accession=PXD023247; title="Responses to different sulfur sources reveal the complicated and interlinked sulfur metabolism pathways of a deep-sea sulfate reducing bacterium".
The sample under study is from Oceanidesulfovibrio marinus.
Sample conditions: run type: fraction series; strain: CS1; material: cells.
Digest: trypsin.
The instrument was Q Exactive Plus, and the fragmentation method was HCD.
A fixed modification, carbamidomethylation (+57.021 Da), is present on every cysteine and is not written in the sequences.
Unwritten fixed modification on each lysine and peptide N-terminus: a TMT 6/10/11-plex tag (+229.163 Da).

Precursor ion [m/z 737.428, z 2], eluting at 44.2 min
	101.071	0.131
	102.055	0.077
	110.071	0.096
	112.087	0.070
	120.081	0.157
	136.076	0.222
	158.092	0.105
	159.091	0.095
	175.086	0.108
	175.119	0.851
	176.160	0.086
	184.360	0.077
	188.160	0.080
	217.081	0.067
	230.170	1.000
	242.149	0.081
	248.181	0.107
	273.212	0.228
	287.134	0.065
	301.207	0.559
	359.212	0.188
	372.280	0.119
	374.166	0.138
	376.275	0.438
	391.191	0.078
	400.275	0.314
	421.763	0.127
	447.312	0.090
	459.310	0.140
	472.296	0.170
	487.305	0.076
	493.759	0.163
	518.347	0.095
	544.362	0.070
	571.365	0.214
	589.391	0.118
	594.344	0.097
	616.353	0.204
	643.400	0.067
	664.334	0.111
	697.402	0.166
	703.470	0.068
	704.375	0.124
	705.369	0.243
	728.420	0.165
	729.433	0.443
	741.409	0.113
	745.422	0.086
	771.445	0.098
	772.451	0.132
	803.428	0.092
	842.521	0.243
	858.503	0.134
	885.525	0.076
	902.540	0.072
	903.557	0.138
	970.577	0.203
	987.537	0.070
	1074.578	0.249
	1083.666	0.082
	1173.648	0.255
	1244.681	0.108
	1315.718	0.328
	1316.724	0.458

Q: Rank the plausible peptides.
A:
- AVSELIQLSER: high, 99%

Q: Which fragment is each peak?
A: y1 (175.119), y3 (391.191), y6 (745.422), y7 (858.503), y9 (1074.578), y10 (1173.648), b1 (301.207), b2 (400.275), b3 (487.305), b4 (616.353), b5 (729.433), b6 (842.521), b7 (970.577), b8 (1083.666), y1-17 (158.092), y2-17 (287.134), y3-17 (374.166), a1 (273.212), a2 (372.280), a3 (459.310), parent-18^2+ (728.420), int(SE) (217.081), int(IQ) (242.149), immonium Q (101.071), immonium E (102.055), immonium R-17 (112.087), cleaved tag (230.170)
Likely interfering peptide: ELVAEIAAAK (2+), giving y1 (376.275), y2 (447.312), b2 (472.296), y3 (518.347), b3 (571.365), y4 (589.391), b5 (771.445)